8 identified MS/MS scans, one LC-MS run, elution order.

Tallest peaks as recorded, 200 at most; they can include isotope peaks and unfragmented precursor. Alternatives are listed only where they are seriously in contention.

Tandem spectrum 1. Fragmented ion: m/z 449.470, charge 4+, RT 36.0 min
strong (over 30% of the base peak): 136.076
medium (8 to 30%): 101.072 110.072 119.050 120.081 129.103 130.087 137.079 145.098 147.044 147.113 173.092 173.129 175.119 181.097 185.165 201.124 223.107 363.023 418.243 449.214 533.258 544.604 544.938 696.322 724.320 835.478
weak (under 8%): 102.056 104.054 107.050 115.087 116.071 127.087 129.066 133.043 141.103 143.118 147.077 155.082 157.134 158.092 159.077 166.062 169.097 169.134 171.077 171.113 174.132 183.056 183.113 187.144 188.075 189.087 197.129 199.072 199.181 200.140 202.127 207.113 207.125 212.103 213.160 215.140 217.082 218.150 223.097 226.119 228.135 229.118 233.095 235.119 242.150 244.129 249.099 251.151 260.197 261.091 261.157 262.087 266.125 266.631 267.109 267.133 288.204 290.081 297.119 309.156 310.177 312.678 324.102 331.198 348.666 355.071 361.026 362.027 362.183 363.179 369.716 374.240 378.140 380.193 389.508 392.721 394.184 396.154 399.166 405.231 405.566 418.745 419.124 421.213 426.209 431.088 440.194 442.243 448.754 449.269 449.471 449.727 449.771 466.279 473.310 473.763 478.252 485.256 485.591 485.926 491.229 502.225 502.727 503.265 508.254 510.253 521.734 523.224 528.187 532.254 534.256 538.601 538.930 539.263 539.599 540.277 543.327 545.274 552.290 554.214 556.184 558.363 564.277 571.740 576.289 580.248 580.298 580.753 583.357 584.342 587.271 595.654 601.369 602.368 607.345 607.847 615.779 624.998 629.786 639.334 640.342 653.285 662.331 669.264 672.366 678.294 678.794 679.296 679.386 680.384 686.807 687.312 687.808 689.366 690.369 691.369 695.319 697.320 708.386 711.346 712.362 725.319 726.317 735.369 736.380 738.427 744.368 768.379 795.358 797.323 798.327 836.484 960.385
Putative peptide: YC[+57.0215]EEHLQPHQVNIK
Match confidence: 99%
Theoretical neutral mass: 1793.8519 Da
Explained intensity: 36%
Cleavages seen: 10 of 13
Taxon: Homo sapiens
Peak identities: imm. Q at 101.072, imm. E at 102.056, imm. H at 110.072, y1-18 at 129.103, y1-17 at 130.087, imm. C(cam) at 133.043, imm. Y at 136.076, imm. Y isotope at 137.079, y1 at 147.113, y2 at 260.197, b2 at 324.102, internal-EHL-18 at 362.183, internal-QPH at 363.179, y6^2+ at 369.716, y3 at 374.240, internal-EEH-18 at 378.140, internal-EHL at 380.193, internal-EEH at 396.154, y10^3+ at 405.231, y10^3+ isotope at 405.566, y7^2+ at 418.243, y7^2+ isotope at 418.745, internal-C[+57.0215]EE at 419.124, precursor^4+ at 449.471, y4 at 473.310, y8-17^2+ at 473.763, internal-EHLQ at 508.254, y13^3+ at 544.604, y13^3+ isotope at 544.938, y13^3+ 2nd isotope at 545.274, internal-C[+57.0215]EEH at 556.184, internal-PHQVN at 576.289, y5-17 at 584.342, y5 at 601.369, y5 isotope at 602.368, y10^2+ at 607.345, y10^2+ isotope at 607.847, y6 at 738.427, y7 at 835.478, y7 isotope at 836.484, b7 at 960.385
Likely interfering peptide: HGAGAEISTVHPEQYAK/4 at m/z 449.47, with y2 at 218.150, b3 at 266.125, b5 at 394.184, b6 at 523.224, y6 at 735.369

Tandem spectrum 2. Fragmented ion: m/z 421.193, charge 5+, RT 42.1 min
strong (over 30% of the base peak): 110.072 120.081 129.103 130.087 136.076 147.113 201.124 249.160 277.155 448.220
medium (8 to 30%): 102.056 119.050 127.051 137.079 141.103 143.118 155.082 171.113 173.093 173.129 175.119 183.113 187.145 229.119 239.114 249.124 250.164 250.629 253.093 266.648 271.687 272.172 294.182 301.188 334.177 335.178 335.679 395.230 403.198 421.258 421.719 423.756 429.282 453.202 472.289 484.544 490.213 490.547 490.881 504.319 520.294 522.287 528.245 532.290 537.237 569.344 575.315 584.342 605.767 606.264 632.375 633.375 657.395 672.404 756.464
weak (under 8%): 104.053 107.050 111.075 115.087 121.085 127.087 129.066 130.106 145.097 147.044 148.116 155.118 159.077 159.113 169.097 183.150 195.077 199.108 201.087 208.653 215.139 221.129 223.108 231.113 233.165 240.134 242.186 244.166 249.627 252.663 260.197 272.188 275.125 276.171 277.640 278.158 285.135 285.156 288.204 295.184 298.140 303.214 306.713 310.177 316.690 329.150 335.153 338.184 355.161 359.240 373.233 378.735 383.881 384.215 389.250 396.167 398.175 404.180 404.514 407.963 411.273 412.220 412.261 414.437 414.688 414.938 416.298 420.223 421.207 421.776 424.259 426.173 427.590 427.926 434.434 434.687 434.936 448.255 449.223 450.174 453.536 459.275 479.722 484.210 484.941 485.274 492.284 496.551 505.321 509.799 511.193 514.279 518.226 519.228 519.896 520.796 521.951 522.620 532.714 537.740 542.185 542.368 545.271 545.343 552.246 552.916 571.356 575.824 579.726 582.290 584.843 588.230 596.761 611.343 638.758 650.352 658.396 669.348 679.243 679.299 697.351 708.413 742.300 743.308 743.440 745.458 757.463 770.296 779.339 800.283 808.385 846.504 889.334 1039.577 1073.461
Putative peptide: YLGNPAEFHDSSDHHTFK
Match confidence: 99%
Theoretical neutral mass: 2100.9290 Da
Explained intensity: 50%
Cleavages seen: 13 of 17
Taxon: Homo sapiens
Peak identities: imm. E at 102.056, imm. H at 110.072, imm. H isotope at 111.075, imm. F at 120.081, imm. F isotope at 121.085, y1-18 at 129.103, y1-17 at 130.087, y1-18 isotope at 130.106, imm. Y at 136.076, imm. Y isotope at 137.079, internal-PA-28 at 141.103, internal-LG-28 at 143.118, y1 at 147.113, y1 isotope at 148.116, internal-PA at 169.097, internal-LG at 171.113, internal-AE-28 at 173.093, internal-AE at 201.087, internal-TF-28 at 221.129, internal-TF-18 at 231.113, internal-HT at 239.114, internal-TF at 249.124, a2 at 249.160, a2 isotope at 250.164, internal-HD at 253.093, y4^2+ at 266.648, internal-HH at 275.125, y2-18 at 276.171, b2 at 277.155, b2 isotope at 278.158, internal-FH at 285.135, internal-LGN at 285.156, y2 at 294.182, y2 isotope at 295.184, internal-PAE at 298.140, b3 at 334.177, y5^2+ at 335.178, y5^2+ isotope at 335.679, y3 at 395.230, y10^3+ at 404.180, y10^3+ isotope at 404.514, a4 at 420.223, b4 at 448.220, b4 isotope at 449.223, y11^3+ at 453.202, y11^3+ isotope at 453.536, y8^2+ at 479.722, y4-18 at 514.279, y13^3+ at 519.896, b5-17 at 528.245, y4 at 532.290, y9^2+ at 537.237, y9^2+ isotope at 537.740, b5 at 545.271, y14^3+ at 552.246, y10-18^2+ at 596.761, y10^2+ at 605.767, y10^2+ isotope at 606.264, y5 at 669.348, y11^2+ at 679.299, y13^2+ at 779.339, y9 at 1073.461

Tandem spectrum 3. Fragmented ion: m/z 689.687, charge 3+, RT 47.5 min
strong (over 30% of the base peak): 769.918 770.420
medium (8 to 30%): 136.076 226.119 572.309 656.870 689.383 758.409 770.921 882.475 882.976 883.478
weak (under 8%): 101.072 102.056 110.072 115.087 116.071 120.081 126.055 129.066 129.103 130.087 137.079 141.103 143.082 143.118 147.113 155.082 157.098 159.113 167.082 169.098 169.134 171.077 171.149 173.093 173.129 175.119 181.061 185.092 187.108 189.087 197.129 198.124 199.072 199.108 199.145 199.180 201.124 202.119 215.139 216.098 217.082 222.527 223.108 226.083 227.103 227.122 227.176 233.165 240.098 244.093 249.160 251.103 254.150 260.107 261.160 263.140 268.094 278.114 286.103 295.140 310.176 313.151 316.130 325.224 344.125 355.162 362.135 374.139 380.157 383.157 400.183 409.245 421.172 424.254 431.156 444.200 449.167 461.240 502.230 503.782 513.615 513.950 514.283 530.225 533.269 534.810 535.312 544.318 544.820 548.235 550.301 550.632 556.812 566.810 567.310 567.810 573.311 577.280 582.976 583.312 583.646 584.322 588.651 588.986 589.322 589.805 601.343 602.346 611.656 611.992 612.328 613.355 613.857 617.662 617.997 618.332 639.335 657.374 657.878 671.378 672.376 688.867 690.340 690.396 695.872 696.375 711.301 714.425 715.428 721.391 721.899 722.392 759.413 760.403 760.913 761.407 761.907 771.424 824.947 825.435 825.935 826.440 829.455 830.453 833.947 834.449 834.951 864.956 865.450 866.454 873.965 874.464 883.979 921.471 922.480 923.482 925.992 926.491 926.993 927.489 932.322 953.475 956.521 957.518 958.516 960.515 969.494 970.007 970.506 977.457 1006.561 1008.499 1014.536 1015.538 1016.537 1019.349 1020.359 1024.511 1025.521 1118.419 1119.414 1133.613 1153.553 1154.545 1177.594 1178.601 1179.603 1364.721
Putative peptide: Q[+0.9840]SSPQPESLRPVNLTQER
Match confidence: 99%
Theoretical neutral mass: 2066.0392 Da
Explained intensity: 51%
Cleavages seen: 12 of 17
Taxon: Homo sapiens
Peak identities: imm. Q at 101.072, a1 at 102.056, y1 at 175.119, a2 at 189.087, b2-18 at 199.072, b2 at 217.082, b3-18 at 286.103, internal-SPQ-18 at 295.140, internal-SPQ at 313.151, internal-QPE at 355.162, b4-18 at 383.157, internal-SSPQ at 400.183, internal-PVNL at 424.254, y4 at 533.269, y9^2+ at 556.812, y15^3+ at 588.651, y15^3+ isotope at 588.986, y15^3+ 2nd isotope at 589.322, y10^2+ at 613.355, y10^2+ isotope at 613.857, y16^3+ at 617.662, y16^3+ isotope at 617.997, y16^3+ 2nd isotope at 618.332, y11^2+ at 656.870, y11^2+ isotope at 657.374, y11^2+ 2nd isotope at 657.878, y12^2+ at 721.391, y12^2+ isotope at 721.899, y6 at 760.403, y13-17^2+ at 761.407, y13-17^2+ isotope at 761.907, y13^2+ at 769.918, y13^2+ isotope at 770.420, y13^2+ 2nd isotope at 770.921, y13^2+ 3rd isotope at 771.424, y14-18^2+ at 824.947, y14-17^2+ at 825.435, y14-17^2+ isotope at 825.935, y14-17^2+ 2nd isotope at 826.440, y14^2+ at 833.947, y14^2+ isotope at 834.449, y14^2+ 2nd isotope at 834.951, y15-17^2+ at 873.965, y15-17^2+ isotope at 874.464, y15^2+ at 882.475, y15^2+ isotope at 882.976, y15^2+ 2nd isotope at 883.478, y15^2+ 3rd isotope at 883.979, y16^2+ at 925.992, y16^2+ isotope at 926.491, y16^2+ 2nd isotope at 926.993, y16^2+ 3rd isotope at 927.489, y8 at 956.521, y8 isotope at 957.518, y8 2nd isotope at 958.516

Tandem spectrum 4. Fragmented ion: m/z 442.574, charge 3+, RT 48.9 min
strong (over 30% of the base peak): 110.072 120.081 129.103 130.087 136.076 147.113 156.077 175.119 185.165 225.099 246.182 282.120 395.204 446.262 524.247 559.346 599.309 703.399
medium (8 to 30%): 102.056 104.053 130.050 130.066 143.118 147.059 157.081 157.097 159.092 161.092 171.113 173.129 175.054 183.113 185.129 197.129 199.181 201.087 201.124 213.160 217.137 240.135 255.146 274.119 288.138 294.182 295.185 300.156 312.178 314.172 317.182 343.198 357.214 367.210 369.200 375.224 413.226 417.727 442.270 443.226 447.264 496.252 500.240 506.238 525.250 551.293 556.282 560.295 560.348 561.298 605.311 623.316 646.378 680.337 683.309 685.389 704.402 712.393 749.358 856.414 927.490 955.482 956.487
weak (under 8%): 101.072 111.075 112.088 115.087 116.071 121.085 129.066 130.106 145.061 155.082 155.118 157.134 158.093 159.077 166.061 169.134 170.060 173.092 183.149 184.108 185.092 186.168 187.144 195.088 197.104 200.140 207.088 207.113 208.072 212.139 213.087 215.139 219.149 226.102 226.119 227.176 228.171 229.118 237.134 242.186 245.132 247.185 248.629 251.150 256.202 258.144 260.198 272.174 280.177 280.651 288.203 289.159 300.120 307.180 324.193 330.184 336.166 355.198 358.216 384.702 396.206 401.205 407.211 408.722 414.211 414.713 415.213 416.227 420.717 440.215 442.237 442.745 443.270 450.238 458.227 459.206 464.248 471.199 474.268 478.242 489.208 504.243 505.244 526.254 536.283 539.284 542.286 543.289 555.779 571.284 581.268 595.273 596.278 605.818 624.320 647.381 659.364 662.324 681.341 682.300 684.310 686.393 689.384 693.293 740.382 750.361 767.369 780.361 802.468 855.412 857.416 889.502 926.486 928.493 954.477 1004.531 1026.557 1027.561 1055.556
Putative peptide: SHGLEVGSLAEVK
Match confidence: 99%
Theoretical neutral mass: 1324.6987 Da
Explained intensity: 43%
Cleavages seen: 11 of 12
Taxon: Homo sapiens
Peak identities: imm. E at 102.056, imm. H at 110.072, imm. H isotope at 111.075, y1-18 at 129.103, y1-17 at 130.087, y1 at 147.113, a2 at 197.104, b2-18 at 207.088, b2 at 225.099, b2 isotope at 226.102, y2-18 at 228.171, internal-GSL-18 at 240.135, y2 at 246.182, y2 isotope at 247.185, internal-GSL at 258.144, y5^2+ at 280.177, b3 at 282.120, internal-GLE at 300.156, internal-LAE at 314.172, y7-18^2+ at 343.198, y3-18 at 357.214, y3-18 isotope at 358.216, a4 at 367.210, y3 at 375.224, b4 at 395.204, b4 isotope at 396.206, internal-SLAE at 401.205, y4 at 446.262, y4 isotope at 447.264, a5 at 496.252, b5-18 at 506.238, b5 at 524.247, b5 isotope at 525.250, b5 2nd isotope at 526.254, y5 at 559.346, y5 isotope at 560.348, b6-18 at 605.311, b6 at 623.316, b6 isotope at 624.320, y6 at 646.378, y6 isotope at 647.381, b7-18 at 662.324, b7 at 680.337, b7 isotope at 681.341, y7-18 at 685.389, y7-18 isotope at 686.393, y7 at 703.399, y7 isotope at 704.402, b8-18 at 749.358, b8-18 isotope at 750.361, b8 at 767.369, y8 at 802.468

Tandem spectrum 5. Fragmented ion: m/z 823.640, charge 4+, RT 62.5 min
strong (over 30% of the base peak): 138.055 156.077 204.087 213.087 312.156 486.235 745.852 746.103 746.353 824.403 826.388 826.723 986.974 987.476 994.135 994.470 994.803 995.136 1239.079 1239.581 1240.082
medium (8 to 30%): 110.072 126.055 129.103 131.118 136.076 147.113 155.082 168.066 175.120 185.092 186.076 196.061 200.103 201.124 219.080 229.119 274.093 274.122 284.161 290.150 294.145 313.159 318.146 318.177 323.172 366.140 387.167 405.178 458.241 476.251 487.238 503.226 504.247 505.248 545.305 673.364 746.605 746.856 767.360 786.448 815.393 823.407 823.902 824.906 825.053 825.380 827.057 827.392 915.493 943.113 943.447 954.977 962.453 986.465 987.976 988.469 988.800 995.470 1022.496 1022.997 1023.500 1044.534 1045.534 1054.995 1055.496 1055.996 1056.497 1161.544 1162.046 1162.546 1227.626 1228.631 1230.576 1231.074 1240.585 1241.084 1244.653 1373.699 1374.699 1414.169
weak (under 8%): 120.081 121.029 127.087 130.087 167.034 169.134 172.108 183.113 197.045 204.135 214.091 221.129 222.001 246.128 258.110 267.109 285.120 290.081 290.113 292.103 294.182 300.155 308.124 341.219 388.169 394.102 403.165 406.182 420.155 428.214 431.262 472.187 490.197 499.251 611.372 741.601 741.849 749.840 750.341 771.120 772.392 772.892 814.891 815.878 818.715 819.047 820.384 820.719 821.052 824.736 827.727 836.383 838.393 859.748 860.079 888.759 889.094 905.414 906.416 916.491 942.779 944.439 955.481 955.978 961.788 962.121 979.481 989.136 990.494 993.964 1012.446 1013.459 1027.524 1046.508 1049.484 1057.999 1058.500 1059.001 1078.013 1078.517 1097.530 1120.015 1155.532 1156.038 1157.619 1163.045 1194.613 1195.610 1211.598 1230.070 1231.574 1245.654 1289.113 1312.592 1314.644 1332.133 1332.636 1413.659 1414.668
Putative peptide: DPVPGYSVPAAEHSTITAWGKDHEKDAFEH
Match confidence: 90%
Theoretical neutral mass: 3290.5269 Da
Explained intensity: 46%
Cleavages seen: 15 of 29
Taxon: Homo sapiens
Peak identities: imm. H at 110.072, imm. F at 120.081, imm. Y at 136.076, y1 at 156.077, a2 at 185.092, b2 at 213.087, b2 isotope at 214.091, y2-18 at 267.109, a3 at 284.161, y2 at 285.120, internal-GYS-18 at 290.113, b3-18 at 294.145, internal-PVP at 294.182, internal-GYS at 308.124, b3 at 312.156, b3 isotope at 313.159, internal-PGY at 318.146, internal-PGYS at 405.178, internal-PGYS isotope at 406.182, y4 at 503.226, internal-PGYSV at 504.247, internal-PGYSV isotope at 505.248, b15-18^2+ at 745.852, y6 at 746.353, y12^2+ at 749.840, y12^2+ isotope at 750.341, b8 at 815.393, y22^3+ at 826.388, y22^3+ isotope at 826.723, y22^3+ 2nd isotope at 827.057, y22^3+ 3rd isotope at 827.392, y25^3+ at 942.779, y25^3+ isotope at 943.113, y25^3+ 2nd isotope at 943.447, y26^3+ at 961.788, y26^3+ isotope at 962.121, y26^3+ 2nd isotope at 962.453, y17^2+ at 986.465, y27^3+ at 994.135, y27^3+ isotope at 994.470, y27^3+ 2nd isotope at 994.803, y27^3+ 3rd isotope at 995.136, y8 at 1012.446, y18^2+ at 1054.995, y18^2+ isotope at 1055.496, y18^2+ 2nd isotope at 1055.996, y18^2+ 3rd isotope at 1056.497, y22-18^2+ at 1230.070, y22-17^2+ at 1230.576, y22-17^2+ isotope at 1231.074, y22-17^2+ 2nd isotope at 1231.574, y22^2+ at 1239.079, y22^2+ isotope at 1239.581, y22^2+ 2nd isotope at 1240.082, y22^2+ 3rd isotope at 1240.585, y11 at 1312.592, y24^2+ at 1332.133, y24^2+ isotope at 1332.636, y25^2+ at 1413.659, y25^2+ isotope at 1414.169, y25^2+ 2nd isotope at 1414.668

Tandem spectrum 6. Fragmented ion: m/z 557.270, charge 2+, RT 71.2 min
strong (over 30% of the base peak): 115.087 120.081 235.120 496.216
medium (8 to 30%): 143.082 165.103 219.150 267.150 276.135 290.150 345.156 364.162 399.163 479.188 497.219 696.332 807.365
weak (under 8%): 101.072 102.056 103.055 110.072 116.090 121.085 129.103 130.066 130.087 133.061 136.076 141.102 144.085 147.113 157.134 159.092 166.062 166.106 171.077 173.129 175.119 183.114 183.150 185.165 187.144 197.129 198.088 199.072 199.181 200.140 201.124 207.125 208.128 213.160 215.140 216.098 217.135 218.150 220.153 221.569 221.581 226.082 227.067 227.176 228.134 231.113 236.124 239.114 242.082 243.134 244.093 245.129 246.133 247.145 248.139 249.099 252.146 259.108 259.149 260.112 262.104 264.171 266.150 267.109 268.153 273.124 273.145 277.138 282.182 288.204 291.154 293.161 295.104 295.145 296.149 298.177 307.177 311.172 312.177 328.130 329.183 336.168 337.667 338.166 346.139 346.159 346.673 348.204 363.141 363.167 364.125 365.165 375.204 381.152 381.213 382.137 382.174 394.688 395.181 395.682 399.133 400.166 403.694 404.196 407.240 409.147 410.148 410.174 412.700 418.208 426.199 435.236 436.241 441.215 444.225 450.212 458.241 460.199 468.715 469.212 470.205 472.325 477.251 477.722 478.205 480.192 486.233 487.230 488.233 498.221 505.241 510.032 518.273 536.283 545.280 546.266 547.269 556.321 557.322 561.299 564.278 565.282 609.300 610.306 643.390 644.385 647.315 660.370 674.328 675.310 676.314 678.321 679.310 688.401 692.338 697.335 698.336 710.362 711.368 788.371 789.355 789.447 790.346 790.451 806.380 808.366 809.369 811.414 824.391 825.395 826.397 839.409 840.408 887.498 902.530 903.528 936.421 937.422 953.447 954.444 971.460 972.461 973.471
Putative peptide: [+43.0058]-VFQSLPHEN
Match confidence: 99%
Theoretical neutral mass: 1112.5251 Da
Explained intensity: 74%
Cleavages seen: 8 of 8
Taxon: Homo sapiens
Peak identities: imm. Q at 101.072, imm. E at 102.056, imm. H at 110.072, a1 at 115.087, a1 isotope at 116.090, imm. F at 120.081, imm. F isotope at 121.085, y1 at 133.061, b1 at 143.082, b1 isotope at 144.085, internal-SL-28 at 173.129, internal-SL-18 at 183.114, internal-QS-18 at 198.088, internal-SL at 201.124, internal-PH-28 at 207.125, internal-PH-28 isotope at 208.128, internal-QS at 216.098, internal-PH at 235.120, internal-PH isotope at 236.124, internal-HE-28 at 239.114, y2-18 at 244.093, internal-FQ-28 at 248.139, internal-HE-18 at 249.099, y2 at 262.104, internal-HE at 267.109, internal-FQ at 276.135, internal-FQ isotope at 277.138, b2 at 290.150, b2 isotope at 291.154, internal-SLP at 298.177, internal-QSL-18 at 311.172, internal-QSL-18 isotope at 312.177, internal-QSL at 329.183, internal-FQS-18 at 345.156, internal-FQS-18 isotope at 346.159, internal-LPH at 348.204, internal-FQS at 363.167, internal-PHE at 364.162, internal-PHE isotope at 365.165, y3-18 at 381.152, y3-17 at 382.137, y3 at 399.163, y3 isotope at 400.166, y7-18^2+ at 403.694, y7-18^2+ isotope at 404.196, y7^2+ at 412.700, b3 at 418.208, internal-SLPH at 435.236, internal-SLPH isotope at 436.241, y8-17^2+ at 477.722, y4-18 at 478.205, y4-17 at 479.188, y4-17 isotope at 480.192, y8^2+ at 486.233, b4-18 at 487.230, b4-18 isotope at 488.233, y4 at 496.216, y4 isotope at 497.219, y4 2nd isotope at 498.221, b4 at 505.241, y5 at 609.300, y5 isotope at 610.306, y6-18 at 678.321, y6-17 at 679.310, y6 at 696.332, y6 isotope at 697.335, y6 2nd isotope at 698.336, y7-18 at 806.380, y7-17 at 807.365, y7-17 isotope at 808.366, y7-17 2nd isotope at 809.369, y7 at 824.391, y7 isotope at 825.395, y7 2nd isotope at 826.397, y8-18 at 953.447, y8-18 isotope at 954.444, y8 at 971.460, y8 isotope at 972.461, y8 2nd isotope at 973.471
Likely interfering peptide: VLITTDLLAR/2 at m/z 557.85, with y1 at 175.119, b2 at 213.160, y4 at 472.325, y6 at 688.401, y7 at 789.447, y8 at 902.530

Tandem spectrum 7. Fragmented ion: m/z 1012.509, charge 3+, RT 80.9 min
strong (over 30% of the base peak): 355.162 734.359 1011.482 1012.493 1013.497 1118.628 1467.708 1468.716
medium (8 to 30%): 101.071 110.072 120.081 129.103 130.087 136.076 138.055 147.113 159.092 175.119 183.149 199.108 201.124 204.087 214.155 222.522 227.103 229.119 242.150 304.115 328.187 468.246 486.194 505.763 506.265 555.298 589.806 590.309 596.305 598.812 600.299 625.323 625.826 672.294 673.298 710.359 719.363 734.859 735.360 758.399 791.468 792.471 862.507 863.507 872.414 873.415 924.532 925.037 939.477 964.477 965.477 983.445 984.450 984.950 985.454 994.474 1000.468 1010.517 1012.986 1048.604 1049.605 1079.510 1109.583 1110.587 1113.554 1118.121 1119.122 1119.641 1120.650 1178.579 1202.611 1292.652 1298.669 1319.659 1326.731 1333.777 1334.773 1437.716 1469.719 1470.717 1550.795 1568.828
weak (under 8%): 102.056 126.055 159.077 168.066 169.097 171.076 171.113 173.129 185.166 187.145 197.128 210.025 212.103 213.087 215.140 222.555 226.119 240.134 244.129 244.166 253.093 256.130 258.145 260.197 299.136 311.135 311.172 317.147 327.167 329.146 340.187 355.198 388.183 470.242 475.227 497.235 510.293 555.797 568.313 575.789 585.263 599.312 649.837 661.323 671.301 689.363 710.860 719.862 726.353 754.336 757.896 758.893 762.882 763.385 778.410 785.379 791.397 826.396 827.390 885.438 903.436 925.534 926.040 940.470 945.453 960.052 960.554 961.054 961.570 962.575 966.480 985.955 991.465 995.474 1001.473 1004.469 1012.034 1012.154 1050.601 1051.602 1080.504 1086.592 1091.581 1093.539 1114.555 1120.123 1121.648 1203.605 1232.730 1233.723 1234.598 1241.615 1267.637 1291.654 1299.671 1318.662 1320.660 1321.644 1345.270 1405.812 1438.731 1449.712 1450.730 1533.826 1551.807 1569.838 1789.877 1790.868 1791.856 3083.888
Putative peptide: VKEENPEIAVSASTIPEQIQSLSVHDSQ
Match confidence: 99%
Theoretical neutral mass: 3034.5095 Da
Explained intensity: 39%
Cleavages seen: 15 of 27
Taxon: Homo sapiens
Peak identities: imm. Q at 101.071, imm. E at 102.056, imm. H at 110.072, internal-AVS-18 at 240.134, internal-AVS at 258.145, b3-17 at 340.187, internal-PEQ at 355.162, b4-18 at 468.246, b8^2+ at 470.242, y4 at 486.194, b9^2+ at 505.763, b9^2+ isotope at 506.265, internal-PEIAV at 510.293, b10^2+ at 555.298, b10^2+ isotope at 555.797, y5 at 585.263, b11-18^2+ at 589.806, b11-18^2+ isotope at 590.309, internal-PEQIQ at 596.305, b11^2+ at 598.812, b11^2+ isotope at 599.312, b5 at 600.299, b12-18^2+ at 625.323, b12-18^2+ isotope at 625.826, y6 at 672.294, y6 isotope at 673.298, b14-18^2+ at 719.363, b14-18^2+ isotope at 719.862, y13^2+ at 734.359, y13^2+ isotope at 734.859, y13^2+ 2nd isotope at 735.360, y7 at 785.379, b7 at 826.396, y8 at 872.414, y8 isotope at 873.415, b8 at 939.477, y9-17 at 983.445, y9 at 1000.468, y9 isotope at 1001.473, b9 at 1010.517, b10-18 at 1091.581, b10 at 1109.583, b10 isotope at 1110.587, y10 at 1113.554, y10 isotope at 1114.555, y11 at 1241.615, b14-18 at 1437.716, b14-18 isotope at 1438.731, y13-18 at 1449.712, y13 at 1467.708, y13 isotope at 1468.716, y13 2nd isotope at 1469.719, y13 3rd isotope at 1470.717, b15-18 at 1550.795, b15-18 isotope at 1551.807, b15 at 1568.828, b15 isotope at 1569.838

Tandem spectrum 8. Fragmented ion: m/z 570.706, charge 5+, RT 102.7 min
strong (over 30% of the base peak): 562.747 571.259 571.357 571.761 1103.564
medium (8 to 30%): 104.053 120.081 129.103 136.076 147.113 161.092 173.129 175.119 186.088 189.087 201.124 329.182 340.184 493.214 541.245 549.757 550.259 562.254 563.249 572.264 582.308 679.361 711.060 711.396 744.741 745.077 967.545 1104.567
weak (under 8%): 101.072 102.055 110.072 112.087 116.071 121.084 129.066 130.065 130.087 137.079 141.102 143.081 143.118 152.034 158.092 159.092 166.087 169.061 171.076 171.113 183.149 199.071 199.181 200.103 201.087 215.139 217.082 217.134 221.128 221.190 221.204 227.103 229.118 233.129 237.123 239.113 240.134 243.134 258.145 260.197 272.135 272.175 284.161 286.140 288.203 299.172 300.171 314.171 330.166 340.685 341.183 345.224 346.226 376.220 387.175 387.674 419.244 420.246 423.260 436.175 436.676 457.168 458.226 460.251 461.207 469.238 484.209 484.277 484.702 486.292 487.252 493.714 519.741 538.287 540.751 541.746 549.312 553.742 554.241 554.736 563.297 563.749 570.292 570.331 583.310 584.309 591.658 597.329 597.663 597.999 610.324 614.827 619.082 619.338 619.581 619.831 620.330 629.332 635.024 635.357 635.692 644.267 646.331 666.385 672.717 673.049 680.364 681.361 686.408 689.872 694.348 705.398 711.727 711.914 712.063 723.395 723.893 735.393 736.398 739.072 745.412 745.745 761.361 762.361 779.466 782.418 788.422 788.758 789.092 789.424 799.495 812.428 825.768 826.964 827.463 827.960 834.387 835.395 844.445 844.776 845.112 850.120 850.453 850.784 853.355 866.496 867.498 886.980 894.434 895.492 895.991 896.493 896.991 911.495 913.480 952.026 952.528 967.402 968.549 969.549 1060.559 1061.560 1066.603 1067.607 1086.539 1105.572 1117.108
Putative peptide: TSIGQMTDLIHTEKDLVTSLKDYIK
Match confidence: 99%
Theoretical neutral mass: 2848.4892 Da
Explained intensity: 27%
Cleavages seen: 18 of 24
Taxon: Homo sapiens
Peak identities: imm. Q at 101.072, imm. E at 102.055, imm. M at 104.053, imm. H at 110.072, y1-18 at 129.103, y1-17 at 130.087, imm. Y at 136.076, imm. Y isotope at 137.079, y1 at 147.113, a2 at 161.092, b2-18 at 171.076, b2 at 189.087, internal-SIG-18 at 240.134, internal-SIG at 258.145, y2 at 260.197, b3-18 at 284.161, internal-IGQ at 299.172, internal-TDL at 330.166, y3 at 423.260, internal-MTDL at 461.207, b5-18 at 469.238, y8^2+ at 484.277, b5 at 487.252, y4 at 538.287, y15^3+ at 597.329, y15^3+ isotope at 597.663, y15^3+ 2nd isotope at 597.999, y16^3+ at 635.024, y16^3+ isotope at 635.357, y16^3+ 2nd isotope at 635.692, y5 at 666.385, y17^3+ at 672.717, y17^3+ isotope at 673.049, y18^3+ at 711.060, y18^3+ isotope at 711.396, y18^3+ 2nd isotope at 711.727, y12^2+ at 711.914, y18^3+ 3rd isotope at 712.063, y19^3+ at 744.741, y19^3+ isotope at 745.077, y19^3+ 2nd isotope at 745.412, y19^3+ 3rd isotope at 745.745, y6 at 779.466, y20^3+ at 788.422, y20^3+ isotope at 788.758, y20^3+ 2nd isotope at 789.092, y20^3+ 3rd isotope at 789.424, y14^2+ at 826.964, y14^2+ isotope at 827.463, y14^2+ 2nd isotope at 827.960, y22^3+ at 850.120, y22^3+ isotope at 850.453, y22^3+ 2nd isotope at 850.784, y7 at 866.496, y7 isotope at 867.498, y15-17^2+ at 886.980, y15^2+ at 895.492, y15^2+ isotope at 895.991, y15^2+ 2nd isotope at 896.493, y15^2+ 3rd isotope at 896.991, y16^2+ at 952.026, y16^2+ isotope at 952.528, y8 at 967.545, y8 isotope at 968.549, y8 2nd isotope at 969.549

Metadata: Taxonomy: Homo sapiens. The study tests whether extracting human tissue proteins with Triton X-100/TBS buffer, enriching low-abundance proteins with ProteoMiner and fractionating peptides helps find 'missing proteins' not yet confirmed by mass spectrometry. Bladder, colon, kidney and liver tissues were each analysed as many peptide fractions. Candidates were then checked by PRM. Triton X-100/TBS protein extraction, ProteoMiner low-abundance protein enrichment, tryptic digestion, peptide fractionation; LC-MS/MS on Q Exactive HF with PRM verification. The sample: material: bladder tissue; method: LC-MS/MS, Q Exactive HF. Fragmentation = HCD.